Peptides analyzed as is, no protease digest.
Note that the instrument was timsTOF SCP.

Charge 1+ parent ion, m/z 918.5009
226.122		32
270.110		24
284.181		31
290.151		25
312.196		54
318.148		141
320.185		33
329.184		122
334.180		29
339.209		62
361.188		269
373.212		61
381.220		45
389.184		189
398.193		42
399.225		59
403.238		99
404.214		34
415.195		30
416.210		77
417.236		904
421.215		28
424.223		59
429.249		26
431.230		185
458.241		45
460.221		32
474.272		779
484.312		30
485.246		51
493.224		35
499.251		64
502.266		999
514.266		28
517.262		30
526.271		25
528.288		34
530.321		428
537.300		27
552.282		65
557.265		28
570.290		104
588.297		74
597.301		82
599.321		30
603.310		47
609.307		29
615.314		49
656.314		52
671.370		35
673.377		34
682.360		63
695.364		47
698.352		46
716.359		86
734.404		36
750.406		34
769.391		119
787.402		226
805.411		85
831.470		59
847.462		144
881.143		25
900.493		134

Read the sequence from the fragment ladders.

Converting the precursor at m/z 918.5009 (1+) to neutral mass gives 917.494 Da.

Starting from water plus a proton (19.018), the y series reads from the C-terminus:
y? 320.185: +301.167 = an open gap
y? 417.236: +97.051 = P
y? 530.321: +113.085 = L/I
y? 750.406: +220.085 = a gap that fits G + Y (order open)
y? 847.462: +97.056 = P
Last y ion to MH+: 71.04 = A

b-ion ladder, read starting at the N-terminus, from a single proton (1.007):
b? 226.122: +225.115 = a gap that fits P + Q (order open)
b? 389.184: +163.062 = Y
b? 502.266: +113.082 = L/I
b? 599.321: +97.055 = P
b? 787.402: +188.081 = a gap that fits G + M, or S + T (order open)
From the final b ion to the whole peptide (MH+ minus water): 113.09 = L/I

Joining the ladders at b 226.122 and y 750.406: 57.02 = G

From these steps alone: APGYLP{188.081}L. Read L as L or I.

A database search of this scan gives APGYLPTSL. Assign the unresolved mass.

TS accounts for the 188.081 gap (calc. 188.080).
Its calculated mass is 917.486 Da, and the precursor gives 917.494.

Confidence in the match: very high
Interpreted peaks:
| m/z | ion |
|---|---|
| 502.266 | b5 |
| 417.236 | y4 |
| 474.272 | a5 |
| 530.321 | y5 |
| 361.188 | a4 |
| 787.402 | b8 |
| 389.184 | b4 |
| 431.230 | internal PGYL |
| 847.462 | y8 |
| 318.148 | internal PGY |
| 900.493 | p-H2O |
| 769.391 | b8-H2O |
| 682.360 | b7-H2O |
| 399.225 | y4-H2O |
| 312.196 | internal LPT |
| 528.288 | internal PGYLP |
| 750.406 | y7 |
| 320.185 | y3 |
| 226.122 | b3 |
| 599.321 | b6 |
| 334.180 | internal GYL |